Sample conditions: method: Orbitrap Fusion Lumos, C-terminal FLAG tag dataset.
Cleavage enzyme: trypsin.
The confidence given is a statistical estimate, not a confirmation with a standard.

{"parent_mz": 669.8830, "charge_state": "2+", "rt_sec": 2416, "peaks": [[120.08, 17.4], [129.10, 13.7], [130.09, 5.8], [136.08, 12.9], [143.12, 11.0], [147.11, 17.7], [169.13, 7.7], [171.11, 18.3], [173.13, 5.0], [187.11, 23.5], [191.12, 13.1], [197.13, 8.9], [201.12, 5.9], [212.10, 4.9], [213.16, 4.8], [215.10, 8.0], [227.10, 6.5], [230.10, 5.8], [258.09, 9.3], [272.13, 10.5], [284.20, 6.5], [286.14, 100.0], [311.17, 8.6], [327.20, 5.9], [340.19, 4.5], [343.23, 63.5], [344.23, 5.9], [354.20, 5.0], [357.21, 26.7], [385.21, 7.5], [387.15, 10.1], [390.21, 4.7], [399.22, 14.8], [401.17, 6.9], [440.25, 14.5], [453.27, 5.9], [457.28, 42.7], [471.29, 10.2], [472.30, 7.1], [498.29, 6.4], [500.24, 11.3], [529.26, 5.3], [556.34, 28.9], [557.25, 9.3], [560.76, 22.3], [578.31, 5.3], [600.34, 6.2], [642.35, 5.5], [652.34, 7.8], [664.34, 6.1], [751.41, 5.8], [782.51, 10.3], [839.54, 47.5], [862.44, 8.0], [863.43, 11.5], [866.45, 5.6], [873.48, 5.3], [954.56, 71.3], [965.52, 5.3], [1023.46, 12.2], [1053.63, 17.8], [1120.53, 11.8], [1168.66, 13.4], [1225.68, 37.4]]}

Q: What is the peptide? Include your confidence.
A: IGDVDGLIVNPVK
P(correct): 0.99

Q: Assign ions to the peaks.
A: 147.11 = y1 +K, 343.23 = y3 +PV, 457.28 = y4 +N, 556.34 = y5 +V, 782.51 = y7 +LI, 839.54 = y8 +G, 954.56 = y9 +D, 1053.63 = y10 +V, 1168.66 = y11 +D, 1225.68 = y12 +G, 171.11 = b2 +IG, 286.14 = b3 +D, 385.21 = b4 +V, 500.24 = b5 +D, 557.25 = b6 +G, 129.10 = y1-H2O, 130.09 = y1-NH3, 440.25 = y4-NH3, 143.12 = a2, 357.21 = a4, 529.26 = a6, 169.13 = PV-CO internal, 187.11 = DV-CO internal, 197.13 = PV internal, 212.10 = NP internal, 213.16 = IV internal, 215.10 = DV internal, 272.13 = GDV internal, 284.20 = GLI internal, 311.17 = VNP internal, 327.20 = IVN internal, 387.15 = GDVD internal, 399.22 = DGLI internal